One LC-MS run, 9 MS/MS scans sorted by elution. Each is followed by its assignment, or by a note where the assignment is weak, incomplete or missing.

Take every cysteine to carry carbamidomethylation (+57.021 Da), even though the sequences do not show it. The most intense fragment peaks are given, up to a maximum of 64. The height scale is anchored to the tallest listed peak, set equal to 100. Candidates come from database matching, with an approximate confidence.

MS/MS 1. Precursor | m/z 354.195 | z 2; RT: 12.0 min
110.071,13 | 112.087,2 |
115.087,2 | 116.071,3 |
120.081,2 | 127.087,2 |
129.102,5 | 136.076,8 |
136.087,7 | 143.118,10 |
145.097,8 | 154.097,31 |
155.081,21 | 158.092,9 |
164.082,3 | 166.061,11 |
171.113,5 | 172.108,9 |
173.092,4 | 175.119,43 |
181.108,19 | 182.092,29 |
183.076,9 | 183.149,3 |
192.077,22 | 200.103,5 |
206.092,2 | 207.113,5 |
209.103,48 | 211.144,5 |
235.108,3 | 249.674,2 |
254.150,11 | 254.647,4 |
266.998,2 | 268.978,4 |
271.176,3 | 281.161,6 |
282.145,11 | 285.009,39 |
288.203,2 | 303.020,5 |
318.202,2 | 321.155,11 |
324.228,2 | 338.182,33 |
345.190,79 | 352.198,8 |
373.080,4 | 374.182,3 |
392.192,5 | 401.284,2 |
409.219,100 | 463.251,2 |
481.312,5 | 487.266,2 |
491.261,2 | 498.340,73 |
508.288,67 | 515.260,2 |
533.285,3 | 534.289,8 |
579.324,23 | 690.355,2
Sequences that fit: none found

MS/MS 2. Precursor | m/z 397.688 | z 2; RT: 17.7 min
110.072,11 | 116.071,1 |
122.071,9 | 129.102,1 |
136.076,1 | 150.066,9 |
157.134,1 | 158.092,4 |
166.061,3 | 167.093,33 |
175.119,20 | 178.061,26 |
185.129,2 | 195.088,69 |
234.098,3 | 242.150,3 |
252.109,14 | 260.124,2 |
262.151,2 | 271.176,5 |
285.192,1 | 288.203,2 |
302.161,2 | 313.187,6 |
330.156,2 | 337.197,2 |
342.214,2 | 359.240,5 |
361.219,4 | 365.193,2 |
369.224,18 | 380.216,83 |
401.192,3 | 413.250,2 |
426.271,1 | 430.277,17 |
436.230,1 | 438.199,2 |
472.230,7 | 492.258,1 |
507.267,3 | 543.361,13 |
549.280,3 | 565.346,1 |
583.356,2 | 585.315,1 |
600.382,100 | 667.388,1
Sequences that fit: unidentified
Several fragments fit a peptide of similar m/z: GHGLAAIR (2+), giving y(1) 175.12, b(2) 195.09, b(3) 252.11, y(2) 288.20, y(3) 359.24, b(4) 365.19, y(4) 430.28, b(5) 436.23, b(6) 507.27, y(5) 543.36, y(6) 600.38

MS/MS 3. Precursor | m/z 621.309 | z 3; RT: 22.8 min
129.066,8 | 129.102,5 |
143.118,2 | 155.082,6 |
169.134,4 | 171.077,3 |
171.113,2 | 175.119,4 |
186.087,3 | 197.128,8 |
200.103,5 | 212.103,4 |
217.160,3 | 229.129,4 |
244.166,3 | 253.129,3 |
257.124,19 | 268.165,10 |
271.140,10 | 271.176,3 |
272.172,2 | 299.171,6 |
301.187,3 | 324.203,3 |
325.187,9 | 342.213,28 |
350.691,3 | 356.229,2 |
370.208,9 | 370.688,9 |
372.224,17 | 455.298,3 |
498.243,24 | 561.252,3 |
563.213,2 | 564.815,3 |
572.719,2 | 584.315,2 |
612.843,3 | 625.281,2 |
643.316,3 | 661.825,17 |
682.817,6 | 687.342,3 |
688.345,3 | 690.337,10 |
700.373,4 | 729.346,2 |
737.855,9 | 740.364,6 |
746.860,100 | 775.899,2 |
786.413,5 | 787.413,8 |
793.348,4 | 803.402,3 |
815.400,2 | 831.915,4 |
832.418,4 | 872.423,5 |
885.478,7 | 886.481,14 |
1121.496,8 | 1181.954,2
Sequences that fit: no reliable match

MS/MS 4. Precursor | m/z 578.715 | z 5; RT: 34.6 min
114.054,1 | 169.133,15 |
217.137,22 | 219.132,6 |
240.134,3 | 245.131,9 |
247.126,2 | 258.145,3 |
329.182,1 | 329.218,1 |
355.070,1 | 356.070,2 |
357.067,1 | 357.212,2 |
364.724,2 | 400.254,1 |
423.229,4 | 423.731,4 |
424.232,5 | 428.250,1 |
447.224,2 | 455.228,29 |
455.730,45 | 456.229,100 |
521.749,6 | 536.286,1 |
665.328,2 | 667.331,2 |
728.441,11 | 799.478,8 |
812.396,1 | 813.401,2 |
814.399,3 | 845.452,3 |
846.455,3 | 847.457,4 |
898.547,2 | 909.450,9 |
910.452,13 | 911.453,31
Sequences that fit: no reliable match

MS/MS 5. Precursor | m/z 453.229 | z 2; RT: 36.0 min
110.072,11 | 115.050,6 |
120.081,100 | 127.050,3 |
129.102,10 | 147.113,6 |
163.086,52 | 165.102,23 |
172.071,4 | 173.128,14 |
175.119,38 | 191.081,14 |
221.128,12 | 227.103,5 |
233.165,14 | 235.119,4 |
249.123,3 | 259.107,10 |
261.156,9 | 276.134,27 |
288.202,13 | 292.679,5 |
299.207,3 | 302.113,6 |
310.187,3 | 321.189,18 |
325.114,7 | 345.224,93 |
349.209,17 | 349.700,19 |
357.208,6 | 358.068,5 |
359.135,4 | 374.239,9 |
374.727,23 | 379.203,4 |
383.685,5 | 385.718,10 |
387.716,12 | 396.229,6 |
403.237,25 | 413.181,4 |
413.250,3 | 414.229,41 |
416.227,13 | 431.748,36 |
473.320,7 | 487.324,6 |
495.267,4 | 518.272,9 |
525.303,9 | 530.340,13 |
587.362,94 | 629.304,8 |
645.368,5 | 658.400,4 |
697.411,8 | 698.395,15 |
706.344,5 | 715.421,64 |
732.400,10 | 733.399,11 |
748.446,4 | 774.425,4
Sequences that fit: no confident match

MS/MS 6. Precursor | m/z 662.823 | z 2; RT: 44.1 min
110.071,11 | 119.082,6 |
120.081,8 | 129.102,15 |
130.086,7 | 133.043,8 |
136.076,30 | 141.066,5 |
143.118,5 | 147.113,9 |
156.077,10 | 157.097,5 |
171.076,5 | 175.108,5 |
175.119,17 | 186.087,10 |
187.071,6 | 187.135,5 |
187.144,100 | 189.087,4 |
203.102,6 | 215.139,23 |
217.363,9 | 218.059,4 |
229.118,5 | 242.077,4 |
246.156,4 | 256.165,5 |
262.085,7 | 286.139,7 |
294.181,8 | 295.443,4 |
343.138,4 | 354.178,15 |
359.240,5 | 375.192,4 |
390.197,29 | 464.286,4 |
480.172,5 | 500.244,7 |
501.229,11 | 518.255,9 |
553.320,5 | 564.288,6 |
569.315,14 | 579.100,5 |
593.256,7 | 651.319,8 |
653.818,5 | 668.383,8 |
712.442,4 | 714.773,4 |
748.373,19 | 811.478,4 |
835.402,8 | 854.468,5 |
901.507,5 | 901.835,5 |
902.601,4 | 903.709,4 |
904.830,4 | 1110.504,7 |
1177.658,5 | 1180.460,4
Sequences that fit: no confident match

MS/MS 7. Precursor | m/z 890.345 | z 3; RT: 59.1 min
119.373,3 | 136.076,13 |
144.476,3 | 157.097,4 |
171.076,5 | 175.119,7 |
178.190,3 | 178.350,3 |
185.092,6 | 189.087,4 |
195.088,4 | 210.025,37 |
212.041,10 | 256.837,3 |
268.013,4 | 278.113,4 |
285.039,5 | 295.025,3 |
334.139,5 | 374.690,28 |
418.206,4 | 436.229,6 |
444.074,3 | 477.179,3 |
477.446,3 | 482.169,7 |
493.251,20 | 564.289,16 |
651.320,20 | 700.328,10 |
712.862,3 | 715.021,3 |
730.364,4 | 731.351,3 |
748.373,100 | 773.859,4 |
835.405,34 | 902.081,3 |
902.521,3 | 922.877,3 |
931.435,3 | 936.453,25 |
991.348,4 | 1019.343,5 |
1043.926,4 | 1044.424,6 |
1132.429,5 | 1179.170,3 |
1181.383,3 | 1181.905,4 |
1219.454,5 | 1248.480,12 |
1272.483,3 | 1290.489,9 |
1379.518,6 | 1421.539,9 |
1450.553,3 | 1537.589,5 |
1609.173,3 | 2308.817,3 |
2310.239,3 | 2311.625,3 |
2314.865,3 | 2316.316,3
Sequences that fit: not identified

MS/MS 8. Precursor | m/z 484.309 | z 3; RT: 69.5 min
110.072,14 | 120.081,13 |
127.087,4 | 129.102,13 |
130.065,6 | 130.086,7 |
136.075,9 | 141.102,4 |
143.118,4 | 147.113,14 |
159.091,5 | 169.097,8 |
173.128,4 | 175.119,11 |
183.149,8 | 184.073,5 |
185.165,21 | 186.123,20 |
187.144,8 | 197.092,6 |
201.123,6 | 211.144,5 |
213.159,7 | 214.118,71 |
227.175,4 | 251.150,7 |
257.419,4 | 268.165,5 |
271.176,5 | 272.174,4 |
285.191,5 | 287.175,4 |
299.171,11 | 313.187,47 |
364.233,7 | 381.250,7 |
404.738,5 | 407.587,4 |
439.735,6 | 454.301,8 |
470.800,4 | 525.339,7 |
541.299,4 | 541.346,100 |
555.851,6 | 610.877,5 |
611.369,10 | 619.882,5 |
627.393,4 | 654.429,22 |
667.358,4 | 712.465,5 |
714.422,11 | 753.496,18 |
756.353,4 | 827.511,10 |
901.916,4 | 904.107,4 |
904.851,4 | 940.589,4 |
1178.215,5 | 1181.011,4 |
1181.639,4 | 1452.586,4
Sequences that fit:
1. VLQGLLLSGRPAVK (very high, 98%)
Source protein: TATA-binding protein-interacting protein (A0A0F7SP96)
Position in protein: 182-195
Residues the ladder does not order: V1-L2, G4-L5, G9-V13
Peak assignments:
- 185.17: a(2)
- 147.11: y(1)
- 129.10: y(1)-H2O
- 714.42: y(7)
- 827.51: y(8)
- 611.37: y(12)-NH3^2
- 130.09: y(1)-NH3
- 213.16: b(2)
- 555.85: y(11)^2
- 610.88: y(12)-H2O^2
- 619.88: y(12)^2
- 470.80: y(9)^2
- 940.59: y(9)
- 627.39: y(6)

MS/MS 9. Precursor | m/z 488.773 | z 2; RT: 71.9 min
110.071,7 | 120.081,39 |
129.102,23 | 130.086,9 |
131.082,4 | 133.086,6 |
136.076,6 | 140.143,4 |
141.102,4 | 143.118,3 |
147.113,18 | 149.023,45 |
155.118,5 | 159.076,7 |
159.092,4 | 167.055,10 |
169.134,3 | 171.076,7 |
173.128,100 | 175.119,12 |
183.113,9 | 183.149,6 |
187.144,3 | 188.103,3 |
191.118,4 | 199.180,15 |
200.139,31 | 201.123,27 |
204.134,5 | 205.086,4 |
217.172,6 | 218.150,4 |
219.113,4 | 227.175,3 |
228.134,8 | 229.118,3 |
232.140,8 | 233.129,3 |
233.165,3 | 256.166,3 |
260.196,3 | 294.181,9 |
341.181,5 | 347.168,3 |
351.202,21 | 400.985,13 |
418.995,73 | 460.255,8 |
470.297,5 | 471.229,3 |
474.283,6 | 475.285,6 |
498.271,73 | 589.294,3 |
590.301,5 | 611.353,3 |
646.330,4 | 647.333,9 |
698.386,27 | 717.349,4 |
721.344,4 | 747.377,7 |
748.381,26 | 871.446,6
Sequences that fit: no reliable match

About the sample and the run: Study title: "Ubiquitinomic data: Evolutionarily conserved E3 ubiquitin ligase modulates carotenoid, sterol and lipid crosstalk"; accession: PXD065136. Species sampled: Phaffia rhodozyma. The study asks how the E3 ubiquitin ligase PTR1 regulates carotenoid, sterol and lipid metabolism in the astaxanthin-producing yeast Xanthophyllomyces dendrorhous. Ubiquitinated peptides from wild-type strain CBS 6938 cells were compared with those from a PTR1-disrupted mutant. Proteins were extracted from 12 h cultures in urea buffer, alkylated with iodoacetamide, digested with trypsin and desalted on C18. K-ε-GG peptides were enriched by antibody. Analysis used nanoLC C18 on a Q Exactive HF-X in positive mode, DDA top20 with HCD. Cleaved with trypsin. Data were collected with HCD fragmentation on Q Exactive HF-X.